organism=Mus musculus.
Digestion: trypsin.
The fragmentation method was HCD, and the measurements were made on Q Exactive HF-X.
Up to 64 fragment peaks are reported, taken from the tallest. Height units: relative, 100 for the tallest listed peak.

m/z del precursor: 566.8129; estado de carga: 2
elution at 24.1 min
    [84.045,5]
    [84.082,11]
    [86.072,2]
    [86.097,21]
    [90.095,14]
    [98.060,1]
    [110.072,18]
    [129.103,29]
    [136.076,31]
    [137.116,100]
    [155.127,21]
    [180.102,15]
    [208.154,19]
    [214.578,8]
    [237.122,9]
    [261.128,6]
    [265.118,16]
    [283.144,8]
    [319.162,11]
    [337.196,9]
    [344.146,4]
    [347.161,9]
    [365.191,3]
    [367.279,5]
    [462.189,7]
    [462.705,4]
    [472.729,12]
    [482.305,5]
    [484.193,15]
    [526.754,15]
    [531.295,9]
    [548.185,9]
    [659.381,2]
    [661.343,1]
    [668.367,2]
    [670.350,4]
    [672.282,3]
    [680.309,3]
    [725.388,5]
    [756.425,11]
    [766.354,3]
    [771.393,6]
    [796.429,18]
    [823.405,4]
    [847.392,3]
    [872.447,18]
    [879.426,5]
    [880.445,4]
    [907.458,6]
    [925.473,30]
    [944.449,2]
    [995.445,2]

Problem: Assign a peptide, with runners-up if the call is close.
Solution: AK[Label:13C(6)15N(2)]EAQDDLVK[Label:13C(6)15N(2)] [almost certain, 99%]

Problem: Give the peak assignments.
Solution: 84.045 = imm(E-H2O); 86.097 = imm(L/I); 137.116 = y_1-H2O; 155.127 = y_1; 208.154 = b_2; 337.196 = b_3; 344.146 = int(DDL); 367.279 = y_3; 482.305 = y_4; 531.295 = y_9++; 725.388 = y_6; 766.354 = b_7; 796.429 = y_7; 879.426 = b_8; 907.458 = y_8-H2O; 925.473 = y_8

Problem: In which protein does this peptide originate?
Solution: Ezrin (Ezr, P26040), residues 449 to 458.

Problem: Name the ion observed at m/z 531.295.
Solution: The peak at m/z 531.295 belongs to y_9++, i.e. the last 9 residues (KEAQDDLVK), charge 2+.

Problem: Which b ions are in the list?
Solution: b2, b3, b7 and b8.